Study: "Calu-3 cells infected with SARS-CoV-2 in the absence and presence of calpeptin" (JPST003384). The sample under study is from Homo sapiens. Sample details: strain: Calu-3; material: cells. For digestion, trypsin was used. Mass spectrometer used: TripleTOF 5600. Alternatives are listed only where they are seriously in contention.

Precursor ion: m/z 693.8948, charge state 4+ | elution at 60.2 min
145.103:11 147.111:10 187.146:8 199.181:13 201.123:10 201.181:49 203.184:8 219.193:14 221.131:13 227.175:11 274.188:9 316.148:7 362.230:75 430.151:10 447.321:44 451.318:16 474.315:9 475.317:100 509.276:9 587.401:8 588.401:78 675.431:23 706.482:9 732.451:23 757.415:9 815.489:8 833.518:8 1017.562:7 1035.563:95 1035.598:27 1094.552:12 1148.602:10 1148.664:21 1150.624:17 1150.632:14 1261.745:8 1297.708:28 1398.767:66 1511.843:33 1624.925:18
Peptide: [+304.2054]-GILSGTSDLLLTFDEAEVRK[+304.2054]
How sure: secure
Alternative assignments: -
Mods: an iTRAQ 8-plex tag on the N-terminus and an iTRAQ 8-plex tag on K20
Formula: C109[13C]14H206N30[15N]2O39
Monoisotopic mass: 2771.5530 Da
Error: -1.1 ppm
Cleavages seen: 15 of 19
Organism: Homo sapiens
Measured neutral mass: 2771.550 Da
Residues whose order the peaks leave open: S7-D8, E15-E17, V18-R19
Fragment ions: 199.181 is internal IL-CO, 201.123 is internal LS, 227.175 is internal IL, 316.148 is internal SDL, 362.230 is b(1)+, 447.321 is a(2)+, 451.318 is y(1)+, 475.317 is b(2)+, 588.401 is b(3)+, 675.431 is b(4)+, 706.482 is y(3)+, 732.451 is b(5)+, 815.489 is b(6)-H2O+, 833.518 is b(6)+, 1017.562 is b(8)-H2O+, 1035.563 is b(8)+, 1035.598 is y(6)+, 1148.664 is b(9)+, 1150.632 is y(7)+, 1261.745 is b(10)+, 1297.708 is y(8)+, 1398.767 is y(9)+, 1511.843 is y(10)+, 1624.925 is y(11)+